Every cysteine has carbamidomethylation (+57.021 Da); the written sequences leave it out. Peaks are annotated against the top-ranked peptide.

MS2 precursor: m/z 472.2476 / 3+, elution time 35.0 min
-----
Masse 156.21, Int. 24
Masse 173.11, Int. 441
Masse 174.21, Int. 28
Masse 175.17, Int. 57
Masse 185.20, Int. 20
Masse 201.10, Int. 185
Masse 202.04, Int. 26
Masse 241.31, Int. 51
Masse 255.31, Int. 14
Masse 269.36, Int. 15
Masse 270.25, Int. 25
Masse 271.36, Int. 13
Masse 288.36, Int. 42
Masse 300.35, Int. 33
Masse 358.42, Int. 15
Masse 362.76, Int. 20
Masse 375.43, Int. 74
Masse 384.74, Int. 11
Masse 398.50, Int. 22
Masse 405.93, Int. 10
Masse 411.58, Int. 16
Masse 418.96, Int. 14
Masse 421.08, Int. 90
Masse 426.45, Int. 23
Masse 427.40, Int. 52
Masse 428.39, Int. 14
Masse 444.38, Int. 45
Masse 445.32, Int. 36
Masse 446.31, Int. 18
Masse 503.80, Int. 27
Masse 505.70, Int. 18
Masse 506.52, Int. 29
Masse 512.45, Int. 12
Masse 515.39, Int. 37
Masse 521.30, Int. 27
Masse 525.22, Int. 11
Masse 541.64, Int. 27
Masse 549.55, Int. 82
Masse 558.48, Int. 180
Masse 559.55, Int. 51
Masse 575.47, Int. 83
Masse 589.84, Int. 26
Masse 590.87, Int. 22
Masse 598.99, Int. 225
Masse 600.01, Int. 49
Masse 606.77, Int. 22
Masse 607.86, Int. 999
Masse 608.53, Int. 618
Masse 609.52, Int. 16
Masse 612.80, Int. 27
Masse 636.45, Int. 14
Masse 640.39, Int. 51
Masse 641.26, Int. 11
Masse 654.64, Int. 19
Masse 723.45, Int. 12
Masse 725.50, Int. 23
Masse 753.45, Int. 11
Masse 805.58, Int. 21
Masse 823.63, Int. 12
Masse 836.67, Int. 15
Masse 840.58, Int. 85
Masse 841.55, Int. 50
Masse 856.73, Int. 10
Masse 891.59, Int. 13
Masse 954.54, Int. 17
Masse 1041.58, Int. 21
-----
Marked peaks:
175.17 y1
288.36 y2
375.43 y3
575.47 y5
607.86 y11^2
201.10 b2
300.35 b3
725.50 b7
840.58 b8
421.08 b8^2
270.25 y2-18
444.38 y4-18
549.55 y10-18^2
598.99 y11-18^2
173.11 a2
558.48 y10^2 or y5-17
841.55 b8 13C
Candidates:
1. SLVSHSNDLSSLR [0.99]
Modified residues: none; Theoretical neutral mass: 1413.7212 Da; Mass error: -0.2 ppm; Intensity explained: 62%; Bonds covered: 7 of 12; Neutral mass: 1413.721 Da; Order not fixed by the main ion series: S1-L2, S4-N7, L9-S10

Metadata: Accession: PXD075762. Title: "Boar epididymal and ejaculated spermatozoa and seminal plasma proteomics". The sample is from Sus scrofa domesticus. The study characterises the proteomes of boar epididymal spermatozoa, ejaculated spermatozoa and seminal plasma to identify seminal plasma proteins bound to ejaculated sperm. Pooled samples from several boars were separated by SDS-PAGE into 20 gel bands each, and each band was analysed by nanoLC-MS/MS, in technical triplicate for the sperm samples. The sample was digested using trypsin. Fragmentation was carried out by CID, with LTQ Orbitrap Velos as the instrument. Fragment tolerance: 0.5 m/z.